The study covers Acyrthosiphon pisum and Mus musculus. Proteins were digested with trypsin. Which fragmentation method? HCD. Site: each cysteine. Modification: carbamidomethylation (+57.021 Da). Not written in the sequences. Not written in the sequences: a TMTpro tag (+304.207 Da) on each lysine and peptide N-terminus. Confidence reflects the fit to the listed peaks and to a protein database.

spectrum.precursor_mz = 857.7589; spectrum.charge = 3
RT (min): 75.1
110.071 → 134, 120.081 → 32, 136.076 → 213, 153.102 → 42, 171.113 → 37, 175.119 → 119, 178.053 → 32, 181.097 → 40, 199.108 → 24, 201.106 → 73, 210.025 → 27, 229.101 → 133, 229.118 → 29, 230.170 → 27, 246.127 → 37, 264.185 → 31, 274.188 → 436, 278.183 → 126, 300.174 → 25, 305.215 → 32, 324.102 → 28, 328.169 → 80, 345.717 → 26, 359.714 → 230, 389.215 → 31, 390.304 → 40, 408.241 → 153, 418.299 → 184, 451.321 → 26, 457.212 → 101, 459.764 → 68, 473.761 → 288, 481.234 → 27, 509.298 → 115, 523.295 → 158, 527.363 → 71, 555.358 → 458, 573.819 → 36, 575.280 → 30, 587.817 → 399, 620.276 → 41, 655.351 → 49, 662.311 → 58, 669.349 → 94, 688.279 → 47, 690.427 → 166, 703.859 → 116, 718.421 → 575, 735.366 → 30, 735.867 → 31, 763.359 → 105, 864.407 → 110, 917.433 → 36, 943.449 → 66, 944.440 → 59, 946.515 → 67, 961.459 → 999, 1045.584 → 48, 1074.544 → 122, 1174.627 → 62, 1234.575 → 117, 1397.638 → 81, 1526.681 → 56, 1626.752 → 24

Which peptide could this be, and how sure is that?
{"LHYPMVEYCIPTTSGEDVR": "confident"}

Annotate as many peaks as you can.
110.071 Imm-H, 136.076 Imm-Y, 171.113 int. PT-CO, 175.119 y1, 181.097 int. PT-H2O, 199.108 int. PT, 201.106 int. PM-CO, 229.101 int. PM, 229.118 int. VE, 274.188 y2, 278.183 b2++, 305.215 tag ion, 324.102 int. YC, 328.169 int. PMV, 359.714 b3++, 389.215 y3, 390.304 a1, 408.241 b4++, 418.299 b1, 457.212 int. PMVE, 473.761 b5++, 481.234 y9++, 523.295 b6++, 527.363 a2, 555.358 b2, 575.280 y5, 587.817 b7++, 620.276 int. PMVEY, 662.311 y6, 669.349 b8++, 690.427 a3, 718.421 b3, 763.359 y7, 864.407 y8, 943.449 y9-H2O, 944.440 y9-NH3, 946.515 b5, 961.459 y9, 1045.584 b6, 1074.544 y10, 1174.627 b7, 1234.575 y11, 1397.638 y12, 1526.681 y13

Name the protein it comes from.
Utrophin (Utrn, E9Q6R7, Mus musculus), residues 3107 to 3125.

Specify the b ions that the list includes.
b1, b2, b3, b4, b5, b6, b7 and b8.